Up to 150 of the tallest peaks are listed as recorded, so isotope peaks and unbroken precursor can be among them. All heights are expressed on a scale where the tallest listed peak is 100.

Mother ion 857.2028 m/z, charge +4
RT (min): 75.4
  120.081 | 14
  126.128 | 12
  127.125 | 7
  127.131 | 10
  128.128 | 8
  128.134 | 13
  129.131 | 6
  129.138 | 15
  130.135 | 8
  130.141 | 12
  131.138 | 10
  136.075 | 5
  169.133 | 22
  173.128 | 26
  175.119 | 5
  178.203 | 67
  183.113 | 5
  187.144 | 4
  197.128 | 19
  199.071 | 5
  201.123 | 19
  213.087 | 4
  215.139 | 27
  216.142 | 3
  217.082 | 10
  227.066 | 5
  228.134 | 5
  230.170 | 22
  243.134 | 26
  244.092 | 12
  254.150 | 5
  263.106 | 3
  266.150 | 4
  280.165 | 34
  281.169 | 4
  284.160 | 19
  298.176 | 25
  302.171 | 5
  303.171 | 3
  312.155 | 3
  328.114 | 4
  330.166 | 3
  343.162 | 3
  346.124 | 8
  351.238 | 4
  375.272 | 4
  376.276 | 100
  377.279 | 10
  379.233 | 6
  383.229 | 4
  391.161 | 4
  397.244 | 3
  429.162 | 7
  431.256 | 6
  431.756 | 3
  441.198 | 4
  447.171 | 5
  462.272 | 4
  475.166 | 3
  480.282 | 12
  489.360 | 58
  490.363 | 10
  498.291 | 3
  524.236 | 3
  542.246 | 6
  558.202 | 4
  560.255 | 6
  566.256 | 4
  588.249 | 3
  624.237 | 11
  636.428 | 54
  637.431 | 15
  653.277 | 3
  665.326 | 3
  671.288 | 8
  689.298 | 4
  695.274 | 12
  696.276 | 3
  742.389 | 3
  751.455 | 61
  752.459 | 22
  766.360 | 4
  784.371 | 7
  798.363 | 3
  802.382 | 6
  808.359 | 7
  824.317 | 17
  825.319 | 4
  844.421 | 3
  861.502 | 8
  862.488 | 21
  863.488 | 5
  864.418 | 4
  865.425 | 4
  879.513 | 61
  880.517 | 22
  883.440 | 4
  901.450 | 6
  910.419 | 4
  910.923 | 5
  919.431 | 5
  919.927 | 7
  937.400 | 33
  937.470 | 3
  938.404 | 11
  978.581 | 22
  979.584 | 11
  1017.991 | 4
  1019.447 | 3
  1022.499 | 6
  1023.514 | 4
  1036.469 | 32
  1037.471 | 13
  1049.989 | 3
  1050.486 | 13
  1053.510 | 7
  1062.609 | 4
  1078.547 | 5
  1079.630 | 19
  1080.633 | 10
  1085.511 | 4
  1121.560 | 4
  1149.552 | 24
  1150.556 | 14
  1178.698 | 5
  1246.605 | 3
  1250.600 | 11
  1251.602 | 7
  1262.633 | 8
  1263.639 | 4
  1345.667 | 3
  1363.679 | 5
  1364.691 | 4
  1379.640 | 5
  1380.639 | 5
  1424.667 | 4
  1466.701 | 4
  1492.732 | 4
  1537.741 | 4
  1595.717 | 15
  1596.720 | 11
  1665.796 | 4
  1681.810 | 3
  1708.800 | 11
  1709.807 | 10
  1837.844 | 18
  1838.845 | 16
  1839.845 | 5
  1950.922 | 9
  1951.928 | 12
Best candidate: LESEETIVLEAHDAQGDIPVTVTVQDFLK[TMT6plex] (prob. 0.99)
PTMs: a TMT 6/10/11-plex tag on K29; Elemental formula: C149[13C]4H246N35[15N]O52; Calculated monoisotopic mass: 3424.7816 Da; Share of listed intensity explained: 66%; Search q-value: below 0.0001; Protein match: Complement C3 (C3, P01027); Measured neutral mass: 3424.782 Da; Residues whose order the peaks leave open: L1-E2, L9-D13, G16-D17, P19-T21
Annotation: 376.276 y1, 489.360 y2, 636.428 y3, 751.455 y4, 879.513 y5, 978.581 y6, 1079.630 y7, 1178.698 y8, 243.134 b2, 330.166 b3, 588.249 b5, 689.298 b6, 802.382 b7, 901.450 b8, 1466.701 b13, 1537.741 b14, 1665.796 b15, 1837.844 b17, 919.431 b17²⁺, 1950.922 b18, 861.502 y5-H2O, 862.488 y5-NH3, 431.256 y5-H2O²⁺, 1062.609 y7-NH3, 312.155 b3-H2O, 441.198 b4-H2O, 671.288 b6-H2O, 784.371 b7-H2O, 883.440 b8-H2O, 910.419 b17-H2O²⁺, 215.139 a2, 302.171 a3, 560.255 a5, 169.133 internal PV-CO, 173.128 internal VT-CO, 183.113 internal VT-H2O, 197.128 internal PV, 199.071 internal ES-H2O, 201.123 internal VT, 217.082 internal ES, 228.134 internal VQ, 244.092 internal QD, 280.165 internal PVT-H2O, 298.176 internal PVT, 328.114 internal ESE-H2O, 343.162 internal VQD, 346.124 internal ESE, 391.161 internal QDF, 397.244 internal PVTV, 447.171 internal SEET, 475.166 internal ESEE, 498.291 internal PVTVT, 120.081 immonium F, 230.170 cleaved tag, 126.128 reporter, 127.125 reporter, 127.131 reporter, 128.128 reporter, 128.134 reporter, 129.131 reporter, 129.138 reporter, 130.135 reporter, 130.141 reporter, 131.138 reporter, 216.142 a2 isotope, 281.169 internal PVT-H2O isotope, 377.279 y1 isotope, 431.756 y5-H2O²⁺ isotope, 490.363 y2 isotope, 637.431 y3 isotope, 752.459 y4 isotope, 863.488 y5-NH3 isotope, 880.517 y5 isotope, 910.923 b17-H2O²⁺ isotope, 919.927 b17²⁺ isotope, 979.584 y6 isotope, 1080.633 y7 isotope, 1838.845 b17 isotope, 1839.845 b17 2nd isotope, 1951.928 b18 isotope

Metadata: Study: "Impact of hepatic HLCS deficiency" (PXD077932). Biological source: Mus musculus. Sample details: run type: fraction series; material: liver; genotype: Hlcs floxed; time: 24 h fasted; tmt mix: eGFP-injected control and iCre-injected Hlcs liver knockout; fraction: 16. The protease here was trypsin. Fragmentation by HCD; spectra measured on Orbitrap Fusion Lumos.